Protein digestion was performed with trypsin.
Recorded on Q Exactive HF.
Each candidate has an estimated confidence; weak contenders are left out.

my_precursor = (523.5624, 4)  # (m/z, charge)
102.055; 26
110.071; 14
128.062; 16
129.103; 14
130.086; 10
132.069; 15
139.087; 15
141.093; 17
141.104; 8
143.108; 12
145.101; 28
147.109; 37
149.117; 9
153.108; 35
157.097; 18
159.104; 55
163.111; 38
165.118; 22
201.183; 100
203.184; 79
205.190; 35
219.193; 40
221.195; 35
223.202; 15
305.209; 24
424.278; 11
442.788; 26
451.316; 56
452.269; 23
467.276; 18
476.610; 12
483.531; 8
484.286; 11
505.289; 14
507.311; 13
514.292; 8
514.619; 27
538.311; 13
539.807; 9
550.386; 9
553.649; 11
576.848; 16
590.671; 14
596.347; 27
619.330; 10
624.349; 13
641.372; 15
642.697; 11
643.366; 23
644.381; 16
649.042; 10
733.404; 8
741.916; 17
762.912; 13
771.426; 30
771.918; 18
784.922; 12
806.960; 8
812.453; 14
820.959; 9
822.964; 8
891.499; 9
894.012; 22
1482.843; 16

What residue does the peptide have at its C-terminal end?
K (lysine).

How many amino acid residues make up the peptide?
Its length is 9 residues.

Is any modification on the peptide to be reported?
Yes. Modification(s): an iTRAQ 8-plex tag on the N-terminus, an iTRAQ 8-plex tag on K2 and an iTRAQ 8-plex tag on K9.

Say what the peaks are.
imm. E = 102.055 | whole tag = 305.209 | a1 = 424.278 | b2^2 = 442.788 | y1 = 451.316 | b6^3 = 476.610 | b3^2 = 507.311 | b7^3 = 514.619 | y6^2 = 539.807 | y2 = 550.386 | b4-NH3^2 = 576.848 | b5-NH3^2 = 641.372 | b7-NH3^2 = 762.912 | b7^2 = 771.426 | b8-NH3^2 = 812.453 | b8^2 = 820.959

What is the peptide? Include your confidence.
[iTRAQ8plex]-FK[iTRAQ8plex]EREENVK[iTRAQ8plex] (high, 98%)

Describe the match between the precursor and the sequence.
The error is -2.3 ppm, given a calculated m/z of 523.5636.

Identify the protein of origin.
TATA-binding protein interacting (TIP20) domain-containing protein (A0A8C2NHA8), residues 432 to 440; number of other genes with the same peptide: 9.

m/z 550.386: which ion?
What appears at m/z 550.386 is y2, namely the last 2 residues (VK), charge 1+.